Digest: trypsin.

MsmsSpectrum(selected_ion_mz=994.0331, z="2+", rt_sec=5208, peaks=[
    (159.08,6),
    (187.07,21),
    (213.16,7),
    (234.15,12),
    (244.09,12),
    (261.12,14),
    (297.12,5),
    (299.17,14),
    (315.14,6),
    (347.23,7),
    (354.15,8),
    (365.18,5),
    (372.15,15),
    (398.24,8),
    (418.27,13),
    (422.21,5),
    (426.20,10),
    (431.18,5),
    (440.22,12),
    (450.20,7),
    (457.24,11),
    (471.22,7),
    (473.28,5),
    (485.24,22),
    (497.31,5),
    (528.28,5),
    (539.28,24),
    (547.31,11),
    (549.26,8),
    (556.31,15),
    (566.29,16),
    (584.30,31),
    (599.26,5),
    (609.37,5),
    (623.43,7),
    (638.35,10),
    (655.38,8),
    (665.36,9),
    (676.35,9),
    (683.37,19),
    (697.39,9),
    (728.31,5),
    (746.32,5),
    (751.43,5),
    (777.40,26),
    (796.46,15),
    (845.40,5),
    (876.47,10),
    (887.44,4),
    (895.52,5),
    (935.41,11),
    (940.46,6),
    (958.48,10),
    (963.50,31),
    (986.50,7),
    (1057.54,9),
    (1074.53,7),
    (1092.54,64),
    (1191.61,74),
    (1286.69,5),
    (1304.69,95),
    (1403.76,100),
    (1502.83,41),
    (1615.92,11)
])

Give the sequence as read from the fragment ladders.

The neutral mass of the precursor (m/z 994.0331, 2+) is 1986.052 Da.

y series, read from the C-terminus, beginning at water plus a proton (19.018):
y2 234.15: +215.13 = a gap (could be K + S, in either order)
y3 347.23: +113.08 = L/I
y4 418.27: +71.04 = A
y5 547.31: +129.04 = E
y6 676.35: +129.04 = E
y7 777.40: +101.05 = T
y8 876.47: +99.07 = V
y9 963.50: +87.03 = S
y10 1092.54: +129.04 = E
y11 1191.61: +99.07 = V
y12 1304.69: +113.08 = L/I
y13 1403.76: +99.07 = V
y14 1502.83: +99.07 = V
y15 1615.92: +113.09 = L/I
From the last y ion to the intact peptide (MH+): 371.14 = a gap, left open

b-ion series, N-terminus onward, starting at 1.007 (a proton):
b(n) 187.07: +186.06 = a gap (could be W, or A + D, or E + G, in either order)
b(n) 244.09: +57.02 = G
b(n) 372.15: +128.06 = Q
b(n) 485.24: +113.09 = L/I
b(n) 584.30: +99.06 = V
b(n) 683.37: +99.07 = V
b(n) 796.46: +113.09 = L/I
b(n) 895.52: +99.06 = V

So far the sequence reads [186.06 Da]GQLVVLVESVTEEAL[215.13 Da], with masses in place of the unread parts. L is written for L/I.

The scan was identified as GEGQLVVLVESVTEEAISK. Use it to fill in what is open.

- GE: calculated 186.064, observed 186.06
- SK: calculated 215.127, observed 215.13
The peptide's calculated mass is 1986.052 Da.

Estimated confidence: 0.99
Ion assignments: a2+ (159.08), b2+ (187.07), y2+ (234.15), b3+ (244.09), int. GQL (299.17), y3+ (347.23), b4+ (372.15), int. GQLV (398.24), y4+ (418.27), int. TEEA (431.18), a5+ (457.24), b5+ (485.24), y5+ (547.31), a6+ (556.31), b6+ (584.30), a7+ (655.38), b7-H2O+ (665.36), y6+ (676.35), b7+ (683.37), y7+ (777.40), b8+ (796.46), y8+ (876.47), b9+ (895.52), y9+ (963.50), y10-H2O+ (1074.53), y10+ (1092.54), y11+ (1191.61), y12-H2O+ (1286.69), y12+ (1304.69), y13+ (1403.76), y14+ (1502.83), y15+ (1615.92)